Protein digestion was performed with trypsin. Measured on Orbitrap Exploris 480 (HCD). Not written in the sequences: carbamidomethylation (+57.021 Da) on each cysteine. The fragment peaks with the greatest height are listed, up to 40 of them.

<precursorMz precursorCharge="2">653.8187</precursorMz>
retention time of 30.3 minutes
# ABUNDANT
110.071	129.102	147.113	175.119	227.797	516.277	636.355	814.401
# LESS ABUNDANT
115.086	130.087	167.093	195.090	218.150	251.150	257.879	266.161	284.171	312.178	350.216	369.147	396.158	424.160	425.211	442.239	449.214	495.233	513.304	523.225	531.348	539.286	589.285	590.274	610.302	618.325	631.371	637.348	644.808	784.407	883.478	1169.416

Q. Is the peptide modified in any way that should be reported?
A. The answer is no.

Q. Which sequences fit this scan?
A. NDGHVYHTVHK
Reliability: 0.99
Other contenders: none

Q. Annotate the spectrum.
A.
110.071  H immonium
129.102  y1-H2O
147.113  y1
424.160  b4
284.171  y2
644.808  prec-H2O++
442.239  y7++
784.407  y6
130.087  y1-NH3
523.225  b5
266.161  y2-H2O
539.286  y9++
883.478  y7
495.233  a5

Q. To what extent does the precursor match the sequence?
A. Theoretical m/z 653.8180; mass error +1.1 ppm.

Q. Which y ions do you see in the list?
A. y1, y2, y6, y7 and y9.

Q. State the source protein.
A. Sodium-dependent phosphate transporter 2 (Slc20a2, Q80UP8), residues 339 to 349.

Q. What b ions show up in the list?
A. b4 and b5.